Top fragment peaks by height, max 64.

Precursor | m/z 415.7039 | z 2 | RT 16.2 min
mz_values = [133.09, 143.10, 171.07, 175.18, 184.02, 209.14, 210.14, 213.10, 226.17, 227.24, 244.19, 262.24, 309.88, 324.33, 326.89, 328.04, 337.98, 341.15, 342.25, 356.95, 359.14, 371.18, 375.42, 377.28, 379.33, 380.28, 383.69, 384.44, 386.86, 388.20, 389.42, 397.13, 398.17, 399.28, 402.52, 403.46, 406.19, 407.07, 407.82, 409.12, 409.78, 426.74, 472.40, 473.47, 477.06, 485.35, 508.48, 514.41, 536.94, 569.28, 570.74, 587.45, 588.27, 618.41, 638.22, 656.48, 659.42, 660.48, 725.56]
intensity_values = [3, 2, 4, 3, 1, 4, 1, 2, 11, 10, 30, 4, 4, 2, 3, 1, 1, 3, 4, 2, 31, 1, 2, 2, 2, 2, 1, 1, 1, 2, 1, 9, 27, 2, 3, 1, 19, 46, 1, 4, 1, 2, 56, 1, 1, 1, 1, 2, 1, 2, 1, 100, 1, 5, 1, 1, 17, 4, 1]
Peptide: DQDPISR
Confidence: 95%
Other candidates: none
Modifications: none
Formula: C33H55N11O14
Theoretical neutral mass: 829.3930 Da
Share of listed intensity explained: 64%
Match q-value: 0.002
Residues the ladder does not order: D1-Q2, P4-I5
Peaks accounted for: 175.18 (y1), 226.17 (b2-H2O), 244.19 (b2), 262.24 (y2), 341.15 (b3-H2O), 342.25 (b3-NH3), 359.14 (b3), 407.07 (parent-H2O++), 472.40 (y4), 473.47 (y4 isotope), 587.45 (y5), 588.27 (y5 isotope)

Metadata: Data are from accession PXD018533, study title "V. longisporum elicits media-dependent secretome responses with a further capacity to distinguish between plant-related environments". The sample originates from Verticillium longisporum. Supernatant proteins precipitated with TCA/acetone, separated by 12% SDS-PAGE, lanes cut into ten slices, in-gel trypsin digestion; C18 PepMap nano-LC with LTQ Velos Pro MS/MS; Proteome Discoverer Sequest/Mascot search, spectral counting. Sample details: strain: Vl43; material: culture supernatant (exoproteome); medium: simulated xylem medium; time: 4 days in test medium after 4 days pre-culture. Digestion: trypsin. Which instrument and fragmentation? LTQ Orbitrap Velos and CID. Fragment tolerance: 0.5 m/z.